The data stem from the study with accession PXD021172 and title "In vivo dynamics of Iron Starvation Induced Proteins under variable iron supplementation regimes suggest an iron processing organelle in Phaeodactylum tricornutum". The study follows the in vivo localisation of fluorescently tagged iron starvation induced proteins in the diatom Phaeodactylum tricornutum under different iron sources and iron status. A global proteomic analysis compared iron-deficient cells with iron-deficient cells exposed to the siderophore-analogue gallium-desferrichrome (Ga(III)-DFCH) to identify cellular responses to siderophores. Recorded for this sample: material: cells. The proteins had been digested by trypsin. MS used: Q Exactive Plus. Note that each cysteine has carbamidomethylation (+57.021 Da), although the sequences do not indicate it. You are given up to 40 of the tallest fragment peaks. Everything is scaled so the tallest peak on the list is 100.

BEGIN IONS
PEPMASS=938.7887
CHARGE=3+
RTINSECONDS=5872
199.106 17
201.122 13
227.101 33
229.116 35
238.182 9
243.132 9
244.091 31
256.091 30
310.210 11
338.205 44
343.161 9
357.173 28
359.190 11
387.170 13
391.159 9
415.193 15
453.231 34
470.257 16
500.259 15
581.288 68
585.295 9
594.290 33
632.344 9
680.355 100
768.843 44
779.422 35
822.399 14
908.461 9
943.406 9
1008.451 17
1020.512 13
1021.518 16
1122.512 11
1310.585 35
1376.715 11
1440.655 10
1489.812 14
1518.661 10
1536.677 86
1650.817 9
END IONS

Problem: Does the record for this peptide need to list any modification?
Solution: Reportable modification: yes; cyclisation to pyroglutamate on the N-terminus.

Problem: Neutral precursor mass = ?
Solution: In daltons, 2813.344, from (m/z − 1.00728) × 3.

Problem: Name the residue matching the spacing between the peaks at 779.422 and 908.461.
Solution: The spacing of 129.039 matches glutamate (E), whose residue mass is 129.043.

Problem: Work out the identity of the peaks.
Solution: 680.355: b6 | 1536.677: y14 | 581.288: b5 | 338.205: b3 | 768.843: y14^2 | 1310.585: y12 | 229.116: internal-ID | 779.422: b7 | 453.231: b4 | 227.101: internal-PE | 594.290: y5 | 244.091: internal-DQ | 357.173: internal-IDQ | 199.106: internal-PE-28 | 1008.451: y9 | 470.257: internal-LIDQ | 415.193: internal-VEW | 822.399: y7 | 201.122: internal-TV | 310.210: a3 | 1122.512: y10 | 1518.661: y14-18 | 343.161: internal-DQV | 908.461: b8

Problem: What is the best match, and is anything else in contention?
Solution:
  (pyro)-QLIDQVVEWALPESTNADEVSCTVK | high

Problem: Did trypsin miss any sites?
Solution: None were missed.

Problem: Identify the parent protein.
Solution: Clathrin heavy chain (CHC, B7G4Y3), residues 965 to 989.